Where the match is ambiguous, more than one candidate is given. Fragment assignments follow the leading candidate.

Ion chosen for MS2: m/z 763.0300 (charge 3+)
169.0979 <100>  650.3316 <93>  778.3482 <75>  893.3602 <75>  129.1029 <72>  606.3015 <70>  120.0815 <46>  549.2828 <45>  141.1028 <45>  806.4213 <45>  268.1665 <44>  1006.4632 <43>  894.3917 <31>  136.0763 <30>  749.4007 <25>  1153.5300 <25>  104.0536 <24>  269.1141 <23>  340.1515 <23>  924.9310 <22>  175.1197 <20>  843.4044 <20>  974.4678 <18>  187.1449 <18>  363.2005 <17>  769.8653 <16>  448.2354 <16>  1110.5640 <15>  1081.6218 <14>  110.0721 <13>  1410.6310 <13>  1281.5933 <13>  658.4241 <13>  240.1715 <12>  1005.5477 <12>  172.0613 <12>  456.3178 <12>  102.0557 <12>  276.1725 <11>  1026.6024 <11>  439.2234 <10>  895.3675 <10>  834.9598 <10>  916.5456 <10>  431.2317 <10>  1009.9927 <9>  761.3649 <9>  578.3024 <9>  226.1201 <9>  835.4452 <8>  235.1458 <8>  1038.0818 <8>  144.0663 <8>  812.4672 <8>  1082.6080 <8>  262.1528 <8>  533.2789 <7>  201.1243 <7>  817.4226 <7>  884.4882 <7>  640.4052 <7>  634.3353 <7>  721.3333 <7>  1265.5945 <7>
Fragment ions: immonium E 102.0557; immonium F 120.0815; immonium Y 136.0763; internal PA-CO 141.1028; a(1) 144.0663; internal PA 169.0979; b(1) 172.0613; y(1) 175.1197; y(2) 262.1528; internal PAV 268.1665; b(2) 269.1141; internal FK 276.1725; b(3) 340.1515; y(3) 363.2005; internal PAVY 431.2317; b(4) 439.2234; y(4) 549.2828; internal PAVYF 578.3024; y(5) 606.3015; y(6) 721.3333; y(13)-NH3^2+ 761.3649; y(13)^2+ 769.8653; y(7) 778.3482; y(14)^2+ 843.4044; y(15)^2+ 924.9310; y(16)^2+ 974.4678; y(9) 1006.4632; y(17)^2+ 1009.9927; y(10) 1153.5300; y(12) 1410.6310
Peptide: [Acetyl]-EPAVYFKEQFLDGDGWTSR
Confidence: secure, 99%
Matched intensity: 55%
Cleavages seen: 16 of 18
Protein: Calreticulin (CALR, P27797)
Protein positions: 18-36
Species: Homo sapiens
Precursor neutral mass: 2286.068 Da
Residues the ladder does not order: E8-Q9, L11-D12
Further peaks fit a co-eluting peptide: TLKLTTPTYGDLNHLVSATMSGVTTC[Carbamidomethyl]LR, 4+, precursor 763.40. Ions: y(3) 448.2354; b(4) 456.3178; y(5) 650.3316; y(6) 749.4007; y(7) 806.4213

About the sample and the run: Material from Homo sapiens was analysed. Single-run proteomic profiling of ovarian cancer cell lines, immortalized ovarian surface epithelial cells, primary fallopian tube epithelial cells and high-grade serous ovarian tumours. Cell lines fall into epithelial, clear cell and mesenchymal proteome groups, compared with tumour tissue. Experimental condition: material: cell line; strain: OVCA433. Fragmentation technique: HCD.